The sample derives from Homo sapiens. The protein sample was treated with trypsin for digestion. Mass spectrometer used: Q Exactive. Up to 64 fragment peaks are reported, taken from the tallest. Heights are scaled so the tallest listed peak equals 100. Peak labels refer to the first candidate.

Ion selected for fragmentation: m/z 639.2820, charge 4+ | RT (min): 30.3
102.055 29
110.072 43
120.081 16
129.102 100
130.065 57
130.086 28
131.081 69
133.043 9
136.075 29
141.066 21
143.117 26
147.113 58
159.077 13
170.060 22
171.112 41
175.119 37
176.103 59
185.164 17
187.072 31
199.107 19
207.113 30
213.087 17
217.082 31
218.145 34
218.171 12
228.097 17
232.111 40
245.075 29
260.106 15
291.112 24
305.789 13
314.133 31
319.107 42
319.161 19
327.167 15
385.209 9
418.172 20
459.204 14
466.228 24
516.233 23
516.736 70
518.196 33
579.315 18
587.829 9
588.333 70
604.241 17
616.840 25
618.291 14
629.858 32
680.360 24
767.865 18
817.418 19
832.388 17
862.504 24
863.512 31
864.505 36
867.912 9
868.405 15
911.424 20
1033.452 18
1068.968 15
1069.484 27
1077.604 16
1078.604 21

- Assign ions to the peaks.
  147.113 y1 +K | 319.161 y3 +GD | 466.228 y4 +F | 579.315 y5 +L | 680.360 y6 +T | 817.418 y7 +H | 767.865 y13²⁺ | 832.388 y14²⁺ +E | 867.912 y15²⁺ +A | 911.424 y16²⁺ +S | 1033.452 y18²⁺ +DE | 1068.968 y19²⁺ +A | 159.077 b1 +[+57.0215]-T | 319.107 b2 +C[+57.0215] | 418.172 b3 +V | 604.241 b5 +AD | 129.102 y1-H2O | 130.086 y1-NH3 | 131.081 a1 | 291.112 a2 | 102.055 imm. E | 110.072 imm. H | 120.081 imm. F | 133.043 imm. C(cam)

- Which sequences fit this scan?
  - [+57.0215]-TC[+57.0215]VADESAENC[+57.0215]DKSLHTLFGDK [very likely, 85%]

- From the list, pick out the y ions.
  y1, y3, y4, y5, y6, y7, y13, y14, y15, y16, y18 and y19.

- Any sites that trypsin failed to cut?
  1 missed, following K13.

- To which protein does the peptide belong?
  Albumin (ALB, P02768), residues 76 to 97.

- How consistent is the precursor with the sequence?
  The error is -4.8 ppm relative to the theoretical m/z of 639.2851.